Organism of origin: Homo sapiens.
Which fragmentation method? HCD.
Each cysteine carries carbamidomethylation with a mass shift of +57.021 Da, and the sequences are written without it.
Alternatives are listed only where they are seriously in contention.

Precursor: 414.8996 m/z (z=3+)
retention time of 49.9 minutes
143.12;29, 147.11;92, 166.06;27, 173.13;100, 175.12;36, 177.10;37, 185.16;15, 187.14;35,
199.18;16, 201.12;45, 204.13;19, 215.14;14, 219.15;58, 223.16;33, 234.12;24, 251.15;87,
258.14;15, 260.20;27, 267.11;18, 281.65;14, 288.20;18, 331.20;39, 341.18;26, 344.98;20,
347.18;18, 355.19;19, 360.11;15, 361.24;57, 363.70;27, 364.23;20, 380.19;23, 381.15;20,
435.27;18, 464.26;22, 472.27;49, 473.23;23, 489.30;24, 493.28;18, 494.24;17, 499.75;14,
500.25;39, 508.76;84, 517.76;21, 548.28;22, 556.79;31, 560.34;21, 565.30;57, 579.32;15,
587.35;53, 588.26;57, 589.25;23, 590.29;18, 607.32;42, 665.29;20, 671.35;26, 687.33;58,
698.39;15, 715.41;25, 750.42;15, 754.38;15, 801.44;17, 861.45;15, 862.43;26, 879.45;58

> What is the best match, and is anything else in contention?
ILHENFQTLK - 99%

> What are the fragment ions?
| m/z | ion |
|---|---|
| 147.11 | y1 |
| 508.76 | y8^2 |
| 879.45 | y7 |
| 361.24 | y3 |
| 565.30 | y9^2 |
| 472.27 | y4-17 |
| 607.32 | b5 |
| 500.25 | y8-17^2 |
| 556.79 | y9-17^2 |
| 260.20 | y2 |
| 862.43 | y7-17 |
| 489.30 | y4 |
| 380.19 | LHE internal |
| 364.23 | b3 |
| 381.15 | HEN internal |
| 590.29 | b5-17 |
| 493.28 | b4 |
| 494.24 | LHEN internal |
| 199.18 | a2 |
| 861.45 | y7-18 |
| 754.38 | b6 |
| 579.32 | a5 |
| 750.42 | y6 |
| 499.75 | y8-18^2 |

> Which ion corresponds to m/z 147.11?
The ion at m/z 147.11 is y1, corresponding to the last residue (K), charge 1+.